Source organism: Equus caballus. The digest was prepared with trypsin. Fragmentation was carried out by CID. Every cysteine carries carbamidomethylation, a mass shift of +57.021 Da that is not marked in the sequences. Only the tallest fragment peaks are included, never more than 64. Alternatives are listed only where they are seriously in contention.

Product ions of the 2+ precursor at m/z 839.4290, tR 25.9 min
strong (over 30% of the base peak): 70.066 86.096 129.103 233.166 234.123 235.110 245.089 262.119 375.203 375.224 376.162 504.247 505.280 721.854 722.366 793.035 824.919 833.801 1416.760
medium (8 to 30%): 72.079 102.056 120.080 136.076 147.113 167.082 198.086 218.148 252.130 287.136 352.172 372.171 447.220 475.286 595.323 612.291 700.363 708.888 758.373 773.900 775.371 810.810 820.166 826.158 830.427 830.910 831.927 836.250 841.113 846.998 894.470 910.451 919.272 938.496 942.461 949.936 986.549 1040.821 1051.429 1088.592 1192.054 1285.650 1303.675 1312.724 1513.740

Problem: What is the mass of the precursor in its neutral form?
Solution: Taking the proton mass 1.00728 off the m/z and then multiplying by 2 gives 1676.843 Da.

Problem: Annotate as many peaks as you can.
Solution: 147.11 [y1], 218.15 [y2], 505.28 [y5], 1088.59 [y11], 595.32 [y12 2+], 1303.68 [y13], 1416.76 [y14], 708.89 [y14 2+], 262.12 [b2], 375.20 [b3], 775.37 [b7], 129.10 [y1-H2O], 1285.65 [y13-H2O], 700.36 [y14-NH3 2+], 773.90 [y15-NH3 2+], 245.09 [b2-NH3], 1513.74 [b15-H2O], 234.12 [a2], 830.43 [parent-H2O 2+], 830.91 [parent-NH3 2+], 287.14 [int(TNA)], 72.08 [V immonium], 86.10 [L/I immonium], 120.08 [F immonium]

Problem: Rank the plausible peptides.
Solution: NFINTNAADVIMGVAK, probability 0.90